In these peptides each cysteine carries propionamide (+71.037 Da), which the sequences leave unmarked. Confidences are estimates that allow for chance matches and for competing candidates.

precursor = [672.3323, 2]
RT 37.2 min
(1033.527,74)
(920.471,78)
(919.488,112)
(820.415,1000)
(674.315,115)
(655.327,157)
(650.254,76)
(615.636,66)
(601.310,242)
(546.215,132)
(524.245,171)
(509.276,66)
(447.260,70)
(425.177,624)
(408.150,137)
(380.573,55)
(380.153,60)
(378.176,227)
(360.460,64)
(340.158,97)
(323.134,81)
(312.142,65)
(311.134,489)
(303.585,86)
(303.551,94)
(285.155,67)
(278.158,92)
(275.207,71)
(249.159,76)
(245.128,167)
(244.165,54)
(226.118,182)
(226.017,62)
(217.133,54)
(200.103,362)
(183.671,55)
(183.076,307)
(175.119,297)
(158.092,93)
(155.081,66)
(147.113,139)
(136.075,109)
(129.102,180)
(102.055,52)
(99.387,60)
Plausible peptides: {"[Formyl]-GPQNVPFEGDKK": "good"}
Modified residues: formylation on the N-terminus; Monoisotopic mass: 1342.6517 Da; Mass error: -1.3 ppm; Matched intensity: 61%; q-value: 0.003; Source protein: 6-phosphogluconate dehydrogenase, decarboxylating (PGD, A0A3S5ZPM3); Protein's organism: Bos taurus; Precursor neutral mass: 1342.650 Da
Fragment matches:
(1033.527,74) <y9>
(920.471,78) <?>
(919.488,112) <y8>
(820.415,1000) <y7>
(674.315,115) <internal-PFEGDK>
(655.327,157) <?>
(650.254,76) <?>
(615.636,66) <?>
(601.310,242) <?>
(546.215,132) <internal-PFEGD>
(524.245,171) <b5>
(509.276,66) <?>
(447.260,70) <y4>
(425.177,624) <b4>
(408.150,137) <b4-NH3>
(380.573,55) <?>
(380.153,60) <?>
(378.176,227) <?>
(360.460,64) <?>
(340.158,97) <internal-PQN>
(323.134,81) <?>
(312.142,65) <?>
(311.134,489) <b3>
(303.585,86) <?>
(303.551,94) <?>
(285.155,67) <?>
(278.158,92) <?>
(275.207,71) <y2>
(249.159,76) <?>
(245.128,167) <internal-PF>
(244.165,54) <?>
(226.118,182) <internal-PQ>
(226.017,62) <?>
(217.133,54) <internal-PF-CO>
(200.103,362) <?>
(183.671,55) <?>
(183.076,307) <b2>
(175.119,297) <?>
(158.092,93) <?>
(155.081,66) <a2>
(147.113,139) <y1>
(136.075,109) <?>
(129.102,180) <y1-H2O>
(102.055,52) <Imm-E>
(99.387,60) <?>

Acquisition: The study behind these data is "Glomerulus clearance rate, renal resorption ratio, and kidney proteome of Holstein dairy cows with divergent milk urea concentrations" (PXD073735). Species of origin: Bos taurus. The sample: strain: German Holstein; material: kidney cortex and medulla; medium: total mixed ration, 15% crude protein. Digestion enzyme: trypsin. The data come from Q Exactive HF.